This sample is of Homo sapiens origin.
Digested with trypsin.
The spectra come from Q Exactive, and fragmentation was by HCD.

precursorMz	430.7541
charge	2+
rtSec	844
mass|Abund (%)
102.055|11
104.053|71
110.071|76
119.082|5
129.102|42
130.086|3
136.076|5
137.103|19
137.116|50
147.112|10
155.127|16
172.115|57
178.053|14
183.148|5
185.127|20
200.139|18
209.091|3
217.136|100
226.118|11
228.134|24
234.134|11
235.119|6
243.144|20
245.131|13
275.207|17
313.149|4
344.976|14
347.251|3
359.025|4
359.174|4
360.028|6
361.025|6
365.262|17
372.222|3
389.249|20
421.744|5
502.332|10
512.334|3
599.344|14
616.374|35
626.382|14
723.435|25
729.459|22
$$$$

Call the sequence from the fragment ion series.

The neutral mass is 859.494 Da for the 2+ precursor at m/z 430.7541.

y ladder as read from the C-terminus, with water plus a proton (19.018) as the base:
y1 147.112: +128.094 = K
y2 275.207: +128.095 = K
y3 389.249: +114.042 = N
y4 502.332: +113.083 = L/I
y5 616.374: +114.042 = N
y6 729.459: +113.085 = L/I
Gap between the last y ion and the whole peptide (MH+): 131.04 = M

b ions, from the N-terminus, starting at a proton (1.007):
b2 245.131: +244.124 = a gap that fits F + P, or L/I + M (order open)
b3 359.174: +114.043 = N

Peptide: MLNINKK | calculated mass: 859.495 Da. These steps cannot tell L from I.

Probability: 99%
Peak identities: 104.053 -> immonium M | 129.102 -> y1-H2O+ | 130.086 -> y1-NH3+ | 147.112 -> y1+ | 217.136 -> a2+ | 245.131 -> b2+ | 275.207 -> y2+ | 359.174 -> b3+ | 372.222 -> y3-NH3+ | 389.249 -> y3+ | 421.744 -> prec-H2O++ | 502.332 -> y4+ | 599.344 -> y5-NH3+ | 616.374 -> y5+ | 729.459 -> y6+